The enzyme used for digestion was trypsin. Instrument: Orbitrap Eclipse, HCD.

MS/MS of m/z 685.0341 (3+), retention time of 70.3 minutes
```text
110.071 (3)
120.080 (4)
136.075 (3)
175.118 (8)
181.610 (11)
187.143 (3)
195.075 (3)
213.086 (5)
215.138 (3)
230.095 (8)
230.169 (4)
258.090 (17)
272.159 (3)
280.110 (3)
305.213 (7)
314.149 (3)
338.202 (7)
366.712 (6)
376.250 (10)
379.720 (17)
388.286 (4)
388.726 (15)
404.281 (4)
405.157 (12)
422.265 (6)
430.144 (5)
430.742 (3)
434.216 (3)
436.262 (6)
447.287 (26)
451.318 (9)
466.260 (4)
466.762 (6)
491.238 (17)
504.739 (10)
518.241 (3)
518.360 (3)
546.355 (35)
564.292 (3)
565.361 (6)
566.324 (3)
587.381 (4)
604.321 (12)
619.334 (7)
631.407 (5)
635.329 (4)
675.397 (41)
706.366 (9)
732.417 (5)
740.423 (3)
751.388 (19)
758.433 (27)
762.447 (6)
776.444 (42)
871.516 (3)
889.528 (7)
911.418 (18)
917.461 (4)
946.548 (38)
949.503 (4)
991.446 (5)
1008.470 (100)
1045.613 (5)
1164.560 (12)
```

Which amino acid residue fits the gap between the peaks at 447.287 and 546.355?
A difference of 99.068 is observed; it matches valine (V), residue mass 99.068.

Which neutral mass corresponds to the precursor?
Take the m/z, subtract 1.00728, multiply what remains by 3, and you get 2052.080 Da.

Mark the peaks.
175.12 -> y1, 434.22 -> y4, 491.24 -> y5, 604.32 -> y6, 751.39 -> y7, 911.42 -> y8, 1008.47 -> y9, 504.74 -> y9²⁺, 1164.56 -> y11, 376.25 -> b1, 447.29 -> b2, 546.36 -> b3, 675.40 -> b4, 776.44 -> b5, 889.53 -> b6, 946.55 -> b7, 1045.61 -> b8, 991.45 -> y9-NH3, 758.43 -> b5-H2O, 871.52 -> b6-H2O, 518.36 -> a3, 187.14 -> internal TL-CO, 215.14 -> internal TL, 230.10 -> internal PC(+57.02)-CO, 258.09 -> internal PC(+57.02), 272.16 -> internal TLG, 405.16 -> internal PC(+57.02)F, 518.24 -> internal PC(+57.02)FL, 120.08 -> F immonium, 305.21 -> cleaved tag

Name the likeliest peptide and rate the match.
(+304.21)-AAVETLGVPC(+57.02)FLGGMAR (confidence 0.99)

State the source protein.
2-hydroxyacyl-CoA lyase 2 (ILVBL, A1L0T0), residues 306 to 322.

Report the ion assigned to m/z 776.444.
Peak m/z 776.444 -> b5: the first 5 residues (AAVET), charge 1+.

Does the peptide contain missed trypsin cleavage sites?
No, none.